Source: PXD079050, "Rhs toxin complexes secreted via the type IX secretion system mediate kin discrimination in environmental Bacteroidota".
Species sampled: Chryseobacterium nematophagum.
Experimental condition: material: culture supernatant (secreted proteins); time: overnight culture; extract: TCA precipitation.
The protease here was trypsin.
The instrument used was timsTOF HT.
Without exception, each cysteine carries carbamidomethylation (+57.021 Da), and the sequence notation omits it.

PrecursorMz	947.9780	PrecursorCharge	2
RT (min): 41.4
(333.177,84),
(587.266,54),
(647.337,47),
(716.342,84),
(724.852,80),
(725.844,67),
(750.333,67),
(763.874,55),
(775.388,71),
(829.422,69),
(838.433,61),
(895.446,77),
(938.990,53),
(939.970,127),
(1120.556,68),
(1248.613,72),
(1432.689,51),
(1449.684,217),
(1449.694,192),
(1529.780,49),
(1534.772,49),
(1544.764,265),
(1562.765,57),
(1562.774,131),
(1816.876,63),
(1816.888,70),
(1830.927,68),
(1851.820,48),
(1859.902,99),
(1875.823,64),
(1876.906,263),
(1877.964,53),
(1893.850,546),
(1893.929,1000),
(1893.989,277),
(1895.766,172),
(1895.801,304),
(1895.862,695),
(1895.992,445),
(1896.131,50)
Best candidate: LTNEEYKEIQNSIINS
Match confidence: 0.99
Modified residues: none | Calculated mass: 1893.9320 Da | Error: +5.0 ppm | Source protein: HIT family protein (D1632_04690, A0A3M7LCQ4) | Measured neutral mass: 1893.941 Da
Marked peaks: 333.18 [y3], 647.34 [y6], 775.39 [y7], 587.27 [b5], 750.33 [b6], 1120.56 [b9], 1248.61 [b10], 1449.68 [b12], 1562.77 [b13], 838.43 [b14^2], 895.45 [b15^2], 716.34 [b12-18^2], 1544.76 [b13-18], 829.42 [b14-18^2], 1534.77 [a13]